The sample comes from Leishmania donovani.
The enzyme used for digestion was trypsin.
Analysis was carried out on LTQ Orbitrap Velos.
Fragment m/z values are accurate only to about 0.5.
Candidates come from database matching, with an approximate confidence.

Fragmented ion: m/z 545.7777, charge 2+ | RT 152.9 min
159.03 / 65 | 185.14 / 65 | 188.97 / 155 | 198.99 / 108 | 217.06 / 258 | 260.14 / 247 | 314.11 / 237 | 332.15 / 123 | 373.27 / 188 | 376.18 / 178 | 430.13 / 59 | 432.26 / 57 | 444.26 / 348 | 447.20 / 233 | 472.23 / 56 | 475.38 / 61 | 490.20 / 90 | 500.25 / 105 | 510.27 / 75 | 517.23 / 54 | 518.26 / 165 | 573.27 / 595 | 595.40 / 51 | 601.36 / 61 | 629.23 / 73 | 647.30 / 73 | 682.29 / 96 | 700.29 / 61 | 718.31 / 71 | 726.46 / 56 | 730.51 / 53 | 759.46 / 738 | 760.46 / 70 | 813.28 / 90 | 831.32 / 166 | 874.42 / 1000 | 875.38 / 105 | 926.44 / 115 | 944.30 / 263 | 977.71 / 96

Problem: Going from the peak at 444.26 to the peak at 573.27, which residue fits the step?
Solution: The distance between the peaks is 129.01, which fits the residue mass of glutamate (E), 129.04.

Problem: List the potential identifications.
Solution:
1) DTDWEALLK: 99%

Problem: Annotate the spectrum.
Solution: [(159.03, "imm. W"), (188.97, "a2"), (198.99, "b2-H2O"), (217.06, "b2"), (260.14, "y2"), (314.11, "b3-H2O"), (332.15, "b3"), (373.27, "y3"), (444.26, "y4"), (490.20, "a4"), (500.25, "b4-H2O"), (518.26, "b4"), (573.27, "y5"), (629.23, "b5-H2O"), (647.30, "b5"), (700.29, "b6-H2O"), (718.31, "b6"), (759.46, "y6"), (760.46, "y6 M+1"), (813.28, "b7-H2O"), (831.32, "b7"), (874.42, "y7"), (875.38, "y7 M+1"), (926.44, "b8-H2O"), (944.30, "b8")]